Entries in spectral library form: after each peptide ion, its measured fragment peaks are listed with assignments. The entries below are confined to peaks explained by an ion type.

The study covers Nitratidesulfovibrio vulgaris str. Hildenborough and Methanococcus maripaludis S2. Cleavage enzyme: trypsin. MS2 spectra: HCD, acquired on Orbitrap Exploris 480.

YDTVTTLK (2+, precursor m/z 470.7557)
129.103 = 174 (y1-H2O)
130.087 = 49 (y1-NH3)
136.076 = 999 (immonium Y)
147.113 = 94 (y1)
251.101 = 192 (a2)
260.198 = 69 (y2)
279.098 = 181 (b2)
302.175 = 25 (int TVT)
361.250 = 78 (y3)
362.138 = 38 (b3-H2O)
380.148 = 49 (b3)
461.748 = 32 (prec-H2O²⁺)
462.295 = 214 (y4)
561.362 = 113 (y5)
644.399 = 29 (y6-H2O)
662.411 = 456 (y6)
759.429 = 142 (y7-H2O)
777.439 = 458 (y7)
Reliability: secure